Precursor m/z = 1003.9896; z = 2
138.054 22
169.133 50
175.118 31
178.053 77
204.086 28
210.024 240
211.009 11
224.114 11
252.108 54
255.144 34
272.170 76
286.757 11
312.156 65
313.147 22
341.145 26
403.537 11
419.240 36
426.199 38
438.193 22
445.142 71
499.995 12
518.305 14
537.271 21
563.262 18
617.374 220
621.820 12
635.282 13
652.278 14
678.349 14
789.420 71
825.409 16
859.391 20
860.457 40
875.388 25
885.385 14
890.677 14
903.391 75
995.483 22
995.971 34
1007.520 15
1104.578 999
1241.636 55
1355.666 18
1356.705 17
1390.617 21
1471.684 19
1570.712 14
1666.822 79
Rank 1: VN[Ammonia-loss]GSPVDNHPFAGDVVFPR
Estimated probability: 70%
Other contenders: another sequence or form (30%)
Interpreted peaks:
y1+ +R: 175.118
y2+ +P: 272.170
y3+ +F: 419.240
y4+ +V: 518.305
y5+ +V: 617.374
y7+ +GD: 789.420
y8+ +A: 860.457
y9+ +F: 1007.520
y10+ +P: 1104.578
y11+ +H: 1241.636
y12+ +N: 1355.666
y12++: 678.349
y15+ +PVD: 1666.822
b4+: 341.145
b5+ +P: 438.193
b9+: 903.391
y2-NH3+: 255.144
y15-NH3++: 825.409
b9-H2O+: 885.385
b16-H2O+: 1570.712
b17-H2O++: 859.391
a4+: 313.147
parent-NH3++: 995.483
int(NH-CO): 224.114
int(NH): 252.108
int(PVD): 312.156
int(PVDN): 426.199

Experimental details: Sample from Homo sapiens. Sample conditions: material: eccrine sweat; clinical group: healthy. Enzymatic digestion was performed using trypsin. Data acquired on Q Exactive Plus. Fragment peaks have been charge-reduced to 1+ wherever their charge could be determined.